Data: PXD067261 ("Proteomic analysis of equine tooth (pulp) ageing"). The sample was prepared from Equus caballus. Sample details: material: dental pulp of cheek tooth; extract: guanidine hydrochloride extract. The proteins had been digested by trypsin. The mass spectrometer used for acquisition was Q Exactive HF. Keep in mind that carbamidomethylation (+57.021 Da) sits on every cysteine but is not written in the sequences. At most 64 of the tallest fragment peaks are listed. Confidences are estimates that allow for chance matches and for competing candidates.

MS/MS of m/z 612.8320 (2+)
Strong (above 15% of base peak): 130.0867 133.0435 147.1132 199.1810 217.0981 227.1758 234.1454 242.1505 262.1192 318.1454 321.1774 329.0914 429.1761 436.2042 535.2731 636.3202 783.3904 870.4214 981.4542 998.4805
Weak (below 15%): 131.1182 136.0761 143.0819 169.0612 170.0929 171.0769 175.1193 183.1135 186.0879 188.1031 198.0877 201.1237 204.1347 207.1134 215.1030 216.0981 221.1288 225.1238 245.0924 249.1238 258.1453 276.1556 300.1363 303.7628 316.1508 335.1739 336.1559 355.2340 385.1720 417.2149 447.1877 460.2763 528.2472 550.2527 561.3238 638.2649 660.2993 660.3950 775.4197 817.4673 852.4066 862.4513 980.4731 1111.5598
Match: ILQSFTVDSSK
Assignment confidence: 0.99
Modified residues: none
Formula: C54H89N13O19
Mass error: +7.9 ppm
Cleavages seen: 10 of 10
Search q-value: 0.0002
Protein's organism: Equus caballus
Residues the ladder does not order: none
Peaks accounted for:
130.09 → y1-NH3
147.11 → y1
183.11 → internal TV-H2O
188.10 → internal QS-CO
198.09 → internal QS-H2O
199.18 → a2
201.12 → internal TV
215.10 → internal VD
216.10 → internal QS
221.13 → internal FT-CO
227.18 → b2
234.15 → y2
242.15 → internal LQ
249.12 → internal FT
316.15 → internal TVD
318.15 → internal SFT-H2O
321.18 → y3
336.16 → internal SFT
355.23 → b3
436.20 → y4
535.27 → y5
636.32 → y6
783.39 → y7
852.41 → y8-H2O
870.42 → y8
980.47 → y9-H2O
981.45 → y9-NH3
998.48 → y9
1111.56 → y10
Likely co-fragmented peptide: FNTSDVTAIEK, 2+, precursor 612.81. Ions: b2 262.12, y2 276.16, y4 460.28, y5 561.32, y6 660.40, y7 775.42, y8 862.45